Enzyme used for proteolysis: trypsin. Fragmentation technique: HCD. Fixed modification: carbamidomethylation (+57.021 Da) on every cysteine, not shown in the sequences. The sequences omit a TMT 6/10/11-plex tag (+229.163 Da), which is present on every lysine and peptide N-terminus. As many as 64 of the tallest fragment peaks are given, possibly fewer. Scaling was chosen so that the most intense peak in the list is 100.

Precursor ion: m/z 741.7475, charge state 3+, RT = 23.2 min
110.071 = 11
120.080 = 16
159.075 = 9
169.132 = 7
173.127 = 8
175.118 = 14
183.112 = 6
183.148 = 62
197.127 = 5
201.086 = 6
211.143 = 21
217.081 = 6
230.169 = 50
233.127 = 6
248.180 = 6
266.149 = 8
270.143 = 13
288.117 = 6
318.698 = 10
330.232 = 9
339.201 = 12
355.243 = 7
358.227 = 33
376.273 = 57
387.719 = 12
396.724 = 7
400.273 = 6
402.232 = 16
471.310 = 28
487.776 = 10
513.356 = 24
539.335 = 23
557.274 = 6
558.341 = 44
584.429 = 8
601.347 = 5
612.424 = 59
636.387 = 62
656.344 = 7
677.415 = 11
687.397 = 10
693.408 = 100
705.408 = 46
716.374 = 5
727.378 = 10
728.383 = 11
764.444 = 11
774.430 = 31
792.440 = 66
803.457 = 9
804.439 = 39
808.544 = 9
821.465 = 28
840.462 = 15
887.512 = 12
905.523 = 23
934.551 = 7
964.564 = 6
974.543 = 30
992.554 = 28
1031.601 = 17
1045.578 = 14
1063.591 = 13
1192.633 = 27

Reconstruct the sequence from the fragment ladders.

Precursor (3+) at m/z 741.7475: neutral mass 2222.221 Da.

The y-ion series, read from the C-terminus, with a start of 19.018 (water plus a proton):
y1 376.273: +357.255 = K(+229.16)
y2 539.335: +163.062 = Y
y3 636.387: +97.052 = P
y4 693.408: +57.021 = G
y5 821.465: +128.057 = Q
y6 934.551: +113.086 = L/I
y7 1031.601: +97.050 = P
The last y ion falls 1191.63 short of MH+, which corresponds to a stretch of undetermined residues

Beginning at a proton (1.007), read the b ions from the N-terminus:
b1 358.227: +357.220 = Q with the terminal +229.16
b2 471.310: +113.083 = L/I
b3 558.341: +87.031 = S
b4 705.408: +147.067 = F
b5 792.440: +87.032 = S
b6 905.523: +113.083 = L/I
b7 992.554: +87.031 = S
b8 1063.591: +71.037 = A
b9 1192.633: +129.042 = E

Answer: the peptide is QLSFSLSAEPIQGPYK, with calculated mass 2222.235 Da. Note that the steps do not separate L from I.

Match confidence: secure, 99%
Identified fragments:
120.08 → imm. F
159.08 → internal SA
183.15 → internal PI-28
201.09 → internal AE
211.14 → internal PI
230.17 → tag ion
288.12 → internal SAE
318.70 → y3^2+
330.23 → a1
339.20 → internal PIQ
358.23 → b1
376.27 → y1
471.31 → b2
539.34 → y2
558.34 → b3
636.39 → y3
677.42 → a4
687.40 → b4-18
693.41 → y4
705.41 → b4
764.44 → a5
774.43 → b5-18
792.44 → b5
804.44 → y5-17
821.47 → y5
887.51 → b6-18
905.52 → b6
934.55 → y6
964.56 → a7
974.54 → b7-18
992.55 → b7
1031.60 → y7
1045.58 → b8-18
1063.59 → b8
1192.63 → b9